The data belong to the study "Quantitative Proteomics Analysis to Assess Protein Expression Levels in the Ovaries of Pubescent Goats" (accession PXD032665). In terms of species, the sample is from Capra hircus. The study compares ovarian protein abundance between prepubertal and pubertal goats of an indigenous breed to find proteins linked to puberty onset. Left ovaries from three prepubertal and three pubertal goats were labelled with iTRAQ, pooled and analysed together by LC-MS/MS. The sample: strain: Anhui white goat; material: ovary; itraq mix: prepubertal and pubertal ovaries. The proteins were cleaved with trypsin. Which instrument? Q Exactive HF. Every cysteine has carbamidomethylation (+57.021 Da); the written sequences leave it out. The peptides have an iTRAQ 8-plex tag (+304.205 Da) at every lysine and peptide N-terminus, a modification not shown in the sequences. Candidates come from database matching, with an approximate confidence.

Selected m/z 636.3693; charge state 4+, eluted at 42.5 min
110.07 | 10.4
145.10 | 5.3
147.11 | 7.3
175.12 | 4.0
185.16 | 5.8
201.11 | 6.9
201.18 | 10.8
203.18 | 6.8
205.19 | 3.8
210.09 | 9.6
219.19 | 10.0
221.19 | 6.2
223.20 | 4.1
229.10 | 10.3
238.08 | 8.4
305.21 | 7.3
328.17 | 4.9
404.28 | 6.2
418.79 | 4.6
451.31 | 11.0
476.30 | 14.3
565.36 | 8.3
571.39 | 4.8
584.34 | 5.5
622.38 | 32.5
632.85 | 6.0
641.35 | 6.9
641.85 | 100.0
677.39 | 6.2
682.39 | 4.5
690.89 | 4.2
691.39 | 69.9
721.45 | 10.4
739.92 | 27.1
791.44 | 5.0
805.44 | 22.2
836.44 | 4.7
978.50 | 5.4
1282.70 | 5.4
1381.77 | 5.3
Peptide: VKDSEDVPMVLVGNK (99%)
Modified residues: only the fixed ones | Elemental formula: C91[13C]21H192N27[15N]3O33S | Calculated monoisotopic mass: 2541.4604 Da | Share of listed intensity explained: 73% | From protein: KRAS proto-onco, GTPase (KRAS, A0A8C2SJX5) | Measured neutral mass: 2541.448 Da
Peak annotations:
  201.11 internal-PM-CO
  229.10 internal-PM
  305.21 whole tag
  404.28 b_1
  418.79 b_2++
  451.31 y_1
  476.30 b_3++
  565.36 y_2
  584.34 b_5++
  622.38 y_3
  632.85 b_6-H2O++
  641.85 b_6++
  682.39 b_7-H2O++
  691.39 b_7++
  721.45 y_4
  739.92 b_8++
  805.44 b_9++
  1282.70 b_6
  1381.77 b_7